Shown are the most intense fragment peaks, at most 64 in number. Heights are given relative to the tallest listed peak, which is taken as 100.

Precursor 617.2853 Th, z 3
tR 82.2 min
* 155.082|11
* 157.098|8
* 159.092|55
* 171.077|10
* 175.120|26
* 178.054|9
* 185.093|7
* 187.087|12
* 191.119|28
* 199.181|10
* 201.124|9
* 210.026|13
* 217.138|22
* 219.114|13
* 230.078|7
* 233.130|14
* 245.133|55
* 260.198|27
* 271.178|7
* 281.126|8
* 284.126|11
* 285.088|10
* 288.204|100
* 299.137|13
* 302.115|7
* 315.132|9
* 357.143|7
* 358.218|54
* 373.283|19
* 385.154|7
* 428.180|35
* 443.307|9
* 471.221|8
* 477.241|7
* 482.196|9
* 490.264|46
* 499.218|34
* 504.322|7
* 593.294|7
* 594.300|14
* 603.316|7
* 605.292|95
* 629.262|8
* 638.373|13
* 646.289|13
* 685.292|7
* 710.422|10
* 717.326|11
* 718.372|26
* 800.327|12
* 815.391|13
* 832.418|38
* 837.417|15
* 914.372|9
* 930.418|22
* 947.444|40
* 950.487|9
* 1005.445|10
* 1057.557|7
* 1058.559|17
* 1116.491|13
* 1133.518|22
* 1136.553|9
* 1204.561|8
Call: FAPSNEAWDNLDSDIR [very strong]
PTMs: none; Molecular formula: C80H116N22O29; Monoisotopic mass: 1848.8279 Da; Matched intensity: 59%; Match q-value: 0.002; Protein's organism: Homo sapiens; Precursor neutral mass: 1848.834 Da; Termini: one end was not made by the enzyme; Order taken from the database: F1-A2, P3-E6, S13-D14
Peaks accounted for: {"175.120": "y1", "288.204": "y2", "490.264": "y4", "605.292": "y5", "718.372": "y6", "832.418": "y7", "947.444": "y8", "1133.518": "y9", "1204.561": "y10", "219.114": "b2", "646.289": "b6", "717.326": "b7", "271.178": "y2-NH3", "815.391": "y7-NH3", "930.418": "y8-NH3", "1116.491": "y9-NH3", "629.262": "b6-NH3", "191.119": "a2", "157.098": "internal PS-CO", "185.093": "internal PS", "230.078": "internal DN", "281.126": "internal PSN-H2O", "299.137": "internal PSN", "302.115": "internal WD", "315.132": "internal NEA", "428.180": "internal PSNE", "499.218": "internal PSNEA", "159.092": "imm W"}

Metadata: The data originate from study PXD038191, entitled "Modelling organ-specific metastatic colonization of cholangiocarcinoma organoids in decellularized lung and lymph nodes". Taxon: Homo sapiens. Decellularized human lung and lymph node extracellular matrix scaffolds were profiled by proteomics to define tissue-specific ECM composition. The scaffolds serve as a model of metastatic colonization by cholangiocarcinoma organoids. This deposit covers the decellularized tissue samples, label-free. The sample: material: decellularized lung tissue. The proteins underwent trypsin digestion. Instrument = Orbitrap Fusion Lumos; fragmentation = HCD.